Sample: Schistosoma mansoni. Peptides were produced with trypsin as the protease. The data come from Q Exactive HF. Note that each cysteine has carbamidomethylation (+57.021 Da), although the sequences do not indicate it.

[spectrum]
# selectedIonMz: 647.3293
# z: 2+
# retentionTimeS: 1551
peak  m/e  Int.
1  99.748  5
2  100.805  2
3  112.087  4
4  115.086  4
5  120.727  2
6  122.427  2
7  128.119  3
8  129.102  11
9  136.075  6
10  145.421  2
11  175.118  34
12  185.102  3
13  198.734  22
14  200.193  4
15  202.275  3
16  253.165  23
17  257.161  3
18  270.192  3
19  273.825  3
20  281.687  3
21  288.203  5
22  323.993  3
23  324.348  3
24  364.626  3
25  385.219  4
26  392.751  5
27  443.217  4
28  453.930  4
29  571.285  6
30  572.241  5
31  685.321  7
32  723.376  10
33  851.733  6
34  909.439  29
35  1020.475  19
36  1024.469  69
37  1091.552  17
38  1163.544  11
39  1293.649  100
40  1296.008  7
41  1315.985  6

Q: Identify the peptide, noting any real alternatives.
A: IRDGENYTAVR (99%)

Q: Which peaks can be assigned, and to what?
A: 112.087 immonium R-NH3, 136.075 immonium Y, 175.118 y1, 253.165 b2-NH3, 257.161 y2-NH3, 270.192 b2, 385.219 b3, 571.285 b5, 685.321 b6, 723.376 y6, 909.439 y8, 1020.475 b9, 1024.469 y9, 1163.544 y10-NH3, 1293.649 p

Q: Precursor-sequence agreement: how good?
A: Computed m/z 647.3309, giving -2.5 ppm error.

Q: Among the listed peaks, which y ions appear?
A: y1, y6, y8 and y9.